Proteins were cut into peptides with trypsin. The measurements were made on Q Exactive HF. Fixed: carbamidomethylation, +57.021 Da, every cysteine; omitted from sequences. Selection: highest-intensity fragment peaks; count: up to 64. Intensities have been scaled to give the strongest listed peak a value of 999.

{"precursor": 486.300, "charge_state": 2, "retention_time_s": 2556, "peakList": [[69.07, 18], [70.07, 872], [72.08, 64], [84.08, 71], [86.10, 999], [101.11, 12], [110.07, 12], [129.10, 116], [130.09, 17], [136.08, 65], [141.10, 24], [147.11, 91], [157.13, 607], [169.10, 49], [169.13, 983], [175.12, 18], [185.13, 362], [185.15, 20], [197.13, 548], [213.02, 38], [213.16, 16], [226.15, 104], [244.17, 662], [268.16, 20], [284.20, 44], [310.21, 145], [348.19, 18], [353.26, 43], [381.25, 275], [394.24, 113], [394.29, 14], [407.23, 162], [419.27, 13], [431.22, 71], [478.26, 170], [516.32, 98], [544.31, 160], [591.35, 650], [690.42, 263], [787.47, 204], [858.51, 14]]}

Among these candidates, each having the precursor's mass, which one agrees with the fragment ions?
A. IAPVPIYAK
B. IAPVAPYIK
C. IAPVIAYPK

Choose C, IAPVIAYPK.

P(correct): 99%
Fragment assignments:
86.10 → immonium L/I
169.13 → int. PV-CO
70.07 → immonium P
244.17 → y2+
591.35 → y5+
157.13 → a2+
197.13 → int. PV
185.13 → b2+
381.25 → b4+
690.42 → y6+
787.47 → y7+
478.26 → y4+
407.23 → y3+
544.31 → int. PVIAY
310.21 → int. PVI
129.10 → y1-H2O+
394.24 → y7++
226.15 → y2-H2O+
147.11 → y1+
84.08 → immonium K-NH3
136.08 → immonium Y
72.08 → immonium V
169.10 → int. AP
284.20 → int. VIA
353.26 → a4+
141.10 → int. AP-CO
268.16 → int. APV
348.19 → int. IAY
130.09 → y1-NH3+
213.16 → int. VI
858.51 → y8+
101.11 → immonium K